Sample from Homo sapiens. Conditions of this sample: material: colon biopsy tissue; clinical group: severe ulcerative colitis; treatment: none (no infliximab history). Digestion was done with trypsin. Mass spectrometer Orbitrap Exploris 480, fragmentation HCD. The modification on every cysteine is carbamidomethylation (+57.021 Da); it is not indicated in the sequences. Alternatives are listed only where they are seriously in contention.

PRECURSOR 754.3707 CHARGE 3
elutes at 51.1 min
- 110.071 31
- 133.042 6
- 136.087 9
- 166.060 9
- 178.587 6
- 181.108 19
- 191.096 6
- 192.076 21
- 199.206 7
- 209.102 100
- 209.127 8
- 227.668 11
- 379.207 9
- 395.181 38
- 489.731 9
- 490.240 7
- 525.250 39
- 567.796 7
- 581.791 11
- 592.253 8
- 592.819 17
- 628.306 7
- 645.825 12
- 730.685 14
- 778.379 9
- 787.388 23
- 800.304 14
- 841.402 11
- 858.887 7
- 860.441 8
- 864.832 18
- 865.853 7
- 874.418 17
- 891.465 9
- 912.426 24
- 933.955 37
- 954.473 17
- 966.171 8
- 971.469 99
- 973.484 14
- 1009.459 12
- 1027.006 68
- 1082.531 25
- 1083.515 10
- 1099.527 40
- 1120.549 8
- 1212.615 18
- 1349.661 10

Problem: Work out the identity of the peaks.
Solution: 209.102: b2; 971.469: y8; 1027.006: y16²⁺; 1099.527: y9; 525.250: b8²⁺; 395.181: b3; 933.955: y15²⁺; 110.071: immonium H; 912.426: b7; 787.388: y6; 181.108: a2; 1212.615: y10; 874.418: y7; 645.825: b10²⁺; 581.791: b9²⁺; 1349.661: y11; 379.207: int. IQH; 860.441: y14²⁺; 133.042: immonium C(cam); 191.096: b2-H2O

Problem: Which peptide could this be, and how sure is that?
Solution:
1. AHWFEIQHIQPSPLQCNR (very high)